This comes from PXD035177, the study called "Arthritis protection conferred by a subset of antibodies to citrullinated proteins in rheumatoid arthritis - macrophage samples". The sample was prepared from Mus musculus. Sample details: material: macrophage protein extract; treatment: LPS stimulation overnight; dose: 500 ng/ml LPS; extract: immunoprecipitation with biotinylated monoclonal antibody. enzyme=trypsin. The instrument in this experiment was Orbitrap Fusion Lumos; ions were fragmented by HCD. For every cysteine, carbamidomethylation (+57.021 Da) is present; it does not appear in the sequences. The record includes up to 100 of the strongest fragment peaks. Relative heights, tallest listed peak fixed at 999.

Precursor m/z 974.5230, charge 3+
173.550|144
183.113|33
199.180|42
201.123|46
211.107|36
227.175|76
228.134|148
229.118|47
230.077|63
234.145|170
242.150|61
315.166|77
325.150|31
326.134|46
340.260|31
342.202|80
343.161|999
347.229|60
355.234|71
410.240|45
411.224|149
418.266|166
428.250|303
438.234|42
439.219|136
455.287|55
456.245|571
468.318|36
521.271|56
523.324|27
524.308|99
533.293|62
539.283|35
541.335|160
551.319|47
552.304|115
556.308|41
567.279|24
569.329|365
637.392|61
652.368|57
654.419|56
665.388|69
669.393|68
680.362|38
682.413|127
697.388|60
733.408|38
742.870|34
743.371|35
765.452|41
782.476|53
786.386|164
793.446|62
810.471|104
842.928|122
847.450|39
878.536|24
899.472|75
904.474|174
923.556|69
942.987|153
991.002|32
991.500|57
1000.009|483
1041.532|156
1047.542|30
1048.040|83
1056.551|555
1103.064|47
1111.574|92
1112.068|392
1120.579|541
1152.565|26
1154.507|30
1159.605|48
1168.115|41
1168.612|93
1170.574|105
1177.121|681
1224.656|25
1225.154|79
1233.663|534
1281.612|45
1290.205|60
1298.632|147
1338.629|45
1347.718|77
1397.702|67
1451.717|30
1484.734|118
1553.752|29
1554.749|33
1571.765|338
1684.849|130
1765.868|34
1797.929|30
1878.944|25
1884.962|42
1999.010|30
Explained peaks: [(234.15, "y2 +SK"), (347.23, "y3 +I"), (418.27, "y4 +A"), (533.29, "y5 +D"), (733.41, "y7 +SL"), (847.45, "y8 +N"), (904.47, "y9 +G"), (1041.53, "y10 +H"), (521.27, "y10++"), (1170.57, "y11 +E"), (1298.63, "y12 +Q"), (1397.70, "y13 +V"), (1484.73, "y14 +S"), (742.87, "y14++"), (1571.77, "y15 +S"), (786.39, "y15++"), (1684.85, "y16 +I"), (842.93, "y16++"), (1797.93, "y17 +L"), (899.47, "y17++"), (1884.96, "y18 +S"), (942.99, "y18++"), (1999.01, "y19 +N"), (1000.01, "y19++"), (1056.55, "y20++ +L"), (1120.58, "y21++ +Q"), (1177.12, "y22++ +L"), (1233.66, "y23++ +L"), (1290.21, "y24++ +I"), (1347.72, "y25++ +D"), (228.13, "b2 +LN"), (343.16, "b3 +D"), (456.25, "b4 +I"), (569.33, "b5 +L"), (682.41, "b6 +L"), (810.47, "b7 +Q"), (923.56, "b8 +L"), (201.12, "y4-NH3++"), (1152.57, "y11-H2O"), (1281.61, "y12-NH3"), (1553.75, "y15-H2O"), (1554.75, "y15-NH3"), (991.00, "y19-H2O++"), (991.50, "y19-NH3++"), (1047.54, "y20-H2O++"), (1048.04, "y20-NH3++"), (1111.57, "y21-H2O++"), (1112.07, "y21-NH3++"), (1168.12, "y22-H2O++"), (1168.61, "y22-NH3++"), (1224.66, "y23-H2O++"), (1225.15, "y23-NH3++"), (211.11, "b2-NH3"), (325.15, "b3-H2O"), (326.13, "b3-NH3"), (438.23, "b4-H2O"), (439.22, "b4-NH3"), (551.32, "b5-H2O"), (552.30, "b5-NH3"), (665.39, "b6-NH3"), (793.45, "b7-NH3"), (315.17, "a3"), (428.25, "a4"), (541.34, "a5"), (654.42, "a6"), (782.48, "a7"), (199.18, "int(IL-CO)"), (227.18, "int(IL)"), (229.12, "int(DI)"), (230.08, "int(ND)"), (242.15, "int(LQ)"), (340.26, "int(ILL)"), (342.20, "int(DIL)"), (355.23, "int(LLQ)"), (455.29, "int(DILL)"), (468.32, "int(ILLQ)"), (743.37, "y14++ iso1")]
Rank 1: LNDILLQLNSLISSVQEHGNSLDAISK
Reliability: firm
Formula: C126H213N35O44 | Mass error: -1.2 ppm | Backbone bonds with an ion: 23 of 26 | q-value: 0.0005 | From protein: Macrophage scavenger receptor types I and II (Msr1, P30204) | Protein's organism: Mus musculus | Measured neutral mass: 2920.547 Da | Stretches of unproven order: L1-N2, S21-L22, S26-K27